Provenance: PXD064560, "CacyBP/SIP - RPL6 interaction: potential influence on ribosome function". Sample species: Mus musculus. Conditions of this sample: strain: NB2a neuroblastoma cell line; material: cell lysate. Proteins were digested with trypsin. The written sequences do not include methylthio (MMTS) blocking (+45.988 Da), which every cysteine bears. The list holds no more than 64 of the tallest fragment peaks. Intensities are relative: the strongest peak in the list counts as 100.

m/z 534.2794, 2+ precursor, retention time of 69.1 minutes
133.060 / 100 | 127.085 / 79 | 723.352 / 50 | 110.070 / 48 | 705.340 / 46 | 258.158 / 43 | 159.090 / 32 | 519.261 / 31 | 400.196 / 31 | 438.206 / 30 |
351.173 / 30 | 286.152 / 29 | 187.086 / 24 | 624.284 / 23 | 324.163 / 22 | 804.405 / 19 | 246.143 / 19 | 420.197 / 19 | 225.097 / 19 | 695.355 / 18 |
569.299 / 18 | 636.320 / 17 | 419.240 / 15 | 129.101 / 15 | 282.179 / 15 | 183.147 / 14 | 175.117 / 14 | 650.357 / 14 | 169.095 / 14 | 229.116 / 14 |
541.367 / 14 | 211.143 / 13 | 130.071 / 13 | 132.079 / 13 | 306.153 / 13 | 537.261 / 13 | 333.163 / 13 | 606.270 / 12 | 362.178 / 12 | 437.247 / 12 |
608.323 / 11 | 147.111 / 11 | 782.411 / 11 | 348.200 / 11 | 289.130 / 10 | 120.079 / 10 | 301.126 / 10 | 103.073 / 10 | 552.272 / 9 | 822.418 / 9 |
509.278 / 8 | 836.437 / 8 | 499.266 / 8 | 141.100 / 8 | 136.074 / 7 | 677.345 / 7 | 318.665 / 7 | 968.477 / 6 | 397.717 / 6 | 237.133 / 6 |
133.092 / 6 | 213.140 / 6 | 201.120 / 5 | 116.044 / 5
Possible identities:
#1 VWNVHSVLN, 99%
Modifications: none
Chemical formula: C49H74N14O13
Mass error: -11.0 ppm
Explained intensity: 60%
Bonds covered: 8 of 8
From protein: Eukaryotic translation initiation factor 3 subunit L (Eif3l, Q8QZY1)
Precursor neutral mass: 1066.544 Da
Peptide ends: one end was not made by the enzyme
Assignments: 133.060 [y1]; 723.352 [b6]; 110.070 [Imm-H]; 705.340 [b6-H2O]; 258.158 [a2]; 159.090 [Imm-W]; 400.196 [b3]; 438.206 [internal NVHS]; 351.173 [internal NVH]; 286.152 [b2]; 324.163 [internal VHS]; 804.405 [b7-H2O]; 246.143 [y2]; 225.097 [internal HS]; 695.355 [a6]; 569.299 [y5]; 636.320 [b5]; 650.357 [y6-H2O]; 229.116 [y2-NH3]; 306.153 [internal VHS-H2O]; 362.178 [b6++]; 437.247 [internal HSVL]; 608.323 [a5]; 782.411 [y7]; 301.126 [internal WN]; 552.272 [y5-NH3]; 822.418 [b7]; 499.266 [b4]; 318.665 [b5++]; 968.477 [y8]; 237.133 [internal VH]